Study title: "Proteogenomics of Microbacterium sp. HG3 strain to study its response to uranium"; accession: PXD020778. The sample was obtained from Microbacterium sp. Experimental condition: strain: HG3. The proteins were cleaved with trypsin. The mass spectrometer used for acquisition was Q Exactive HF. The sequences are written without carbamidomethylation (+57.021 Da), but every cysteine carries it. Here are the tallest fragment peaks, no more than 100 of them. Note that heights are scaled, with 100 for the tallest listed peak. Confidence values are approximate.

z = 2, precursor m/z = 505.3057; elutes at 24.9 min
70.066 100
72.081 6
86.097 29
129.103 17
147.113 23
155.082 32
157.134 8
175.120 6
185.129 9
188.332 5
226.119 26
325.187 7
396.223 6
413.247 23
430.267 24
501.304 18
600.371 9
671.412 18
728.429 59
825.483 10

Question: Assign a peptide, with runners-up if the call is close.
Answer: LAPGAVAPSVK, 99%

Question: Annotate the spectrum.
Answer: 147.113 y1, 430.267 y4, 501.304 y5, 600.371 y6, 671.412 y7, 728.429 y8, 825.483 y9, 413.247 y9^2, 185.129 b2, 129.103 y1-18, 157.134 a2, 155.082 int(PG), 226.119 int(APG), 325.187 int(PGAV), 396.223 int(PGAVA), 70.066 imm(P), 72.081 imm(V), 86.097 imm(L/I)

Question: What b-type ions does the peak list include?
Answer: b2.

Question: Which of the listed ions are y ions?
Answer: y1, y4, y5, y6, y7, y8 and y9.

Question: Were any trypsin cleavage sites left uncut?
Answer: Missed cleavages: none.

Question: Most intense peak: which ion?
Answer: The peak at m/z 70.066 is assigned to imm(P), which represents the immonium ion of proline.